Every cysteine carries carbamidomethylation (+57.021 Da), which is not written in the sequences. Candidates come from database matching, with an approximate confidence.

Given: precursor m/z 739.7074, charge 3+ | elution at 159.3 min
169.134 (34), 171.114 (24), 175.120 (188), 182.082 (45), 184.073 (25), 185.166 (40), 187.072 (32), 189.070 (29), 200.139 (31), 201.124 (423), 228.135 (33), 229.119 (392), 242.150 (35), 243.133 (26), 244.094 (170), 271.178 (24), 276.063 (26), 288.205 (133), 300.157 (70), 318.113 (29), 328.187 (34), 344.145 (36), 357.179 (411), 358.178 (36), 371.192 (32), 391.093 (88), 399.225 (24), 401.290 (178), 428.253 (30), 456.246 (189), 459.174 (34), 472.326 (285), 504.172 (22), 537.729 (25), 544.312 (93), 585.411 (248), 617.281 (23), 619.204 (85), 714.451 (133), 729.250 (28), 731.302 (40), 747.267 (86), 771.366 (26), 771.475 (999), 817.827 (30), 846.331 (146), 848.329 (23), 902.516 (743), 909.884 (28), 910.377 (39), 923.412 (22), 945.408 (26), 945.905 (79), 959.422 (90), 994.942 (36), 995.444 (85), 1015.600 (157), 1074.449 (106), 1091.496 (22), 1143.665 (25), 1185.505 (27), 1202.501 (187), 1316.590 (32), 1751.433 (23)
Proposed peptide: VEQVCDDLDQLMGELALLR
Match probability: 0.99
Elemental formula: C93H157N25O33S2
Explained intensity: 83%
Backbone bonds with an ion: 16 of 18
Neutral mass: 2216.100 Da
Fragment matches:
m/z 175.120: y1
m/z 187.072: internal-GE
m/z 189.070: internal-MG
m/z 200.139: internal-QV-CO
m/z 201.124: a2
m/z 228.135: internal-QV
m/z 229.119: b2
m/z 242.150: internal-QL
m/z 243.133: internal-EL
m/z 244.094: internal-DQ
m/z 271.178: y2-NH3
m/z 288.205: y2
m/z 300.157: internal-GEL
m/z 318.113: internal-MGE
m/z 344.145: internal-DDL
m/z 357.179: b3
m/z 371.192: internal-GELA
m/z 391.093: internal-CDD
m/z 401.290: y3
m/z 428.253: a4
m/z 456.246: b4
m/z 459.174: internal-DDLD
m/z 472.326: y4
m/z 585.411: y5
m/z 714.451: y6
m/z 731.302: b6
m/z 771.475: y7
m/z 846.331: b7
m/z 902.516: y8
m/z 959.422: b8
m/z 1015.600: y9
m/z 1074.449: b9
m/z 1143.665: y10
m/z 1202.501: b10

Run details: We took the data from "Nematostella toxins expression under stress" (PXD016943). The analysed material came from Nematostella vectensis. The sample: material: whole polyps (3 females pooled); strain: North Carolina population; treatment: control (20 °C, normal conditions). Proteins were cut into peptides with trypsin. The peptide ions were fragmented by HCD; the mass spectrometer was Q Exactive.